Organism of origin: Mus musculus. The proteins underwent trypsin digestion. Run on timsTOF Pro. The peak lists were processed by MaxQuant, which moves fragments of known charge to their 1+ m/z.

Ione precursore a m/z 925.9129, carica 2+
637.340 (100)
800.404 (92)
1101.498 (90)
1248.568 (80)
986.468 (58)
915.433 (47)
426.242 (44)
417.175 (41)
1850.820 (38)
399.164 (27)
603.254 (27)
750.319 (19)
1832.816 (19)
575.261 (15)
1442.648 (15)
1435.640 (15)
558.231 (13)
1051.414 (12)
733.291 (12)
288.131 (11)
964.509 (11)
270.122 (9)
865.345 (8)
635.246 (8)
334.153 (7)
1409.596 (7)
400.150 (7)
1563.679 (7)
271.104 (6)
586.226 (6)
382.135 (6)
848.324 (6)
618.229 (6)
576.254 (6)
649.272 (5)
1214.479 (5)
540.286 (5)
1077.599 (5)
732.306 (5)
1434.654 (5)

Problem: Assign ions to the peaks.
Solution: 270.122 b2-H2O+, 288.131 b2+, 334.153 int WF, 399.164 b3-H2O+, 417.175 b3+, 426.242 y4+, 540.286 y5+, 575.261 a4+, 603.254 b4+, 637.340 y6+, 732.306 b5-H2O+, 750.319 b5+, 800.404 y7+, 865.345 b6+, 915.433 y8+, 986.468 y9+, 1051.414 b8+, 1101.498 y10+, 1214.479 b9+, 1248.568 y11+, 1434.654 y12+, 1563.679 y13+, 1850.820 prec+

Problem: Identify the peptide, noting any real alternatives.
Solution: WTEWFDADYPNPGPR
ID confidence: near certain, 99%
Could also be: n/a

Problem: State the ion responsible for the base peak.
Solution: m/z: 637.340 | Ion: y6+ | Description: the last 6 residues (PNPGPR), charge 1+

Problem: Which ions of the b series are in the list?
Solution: b2, b3, b4, b5, b6, b8 and b9.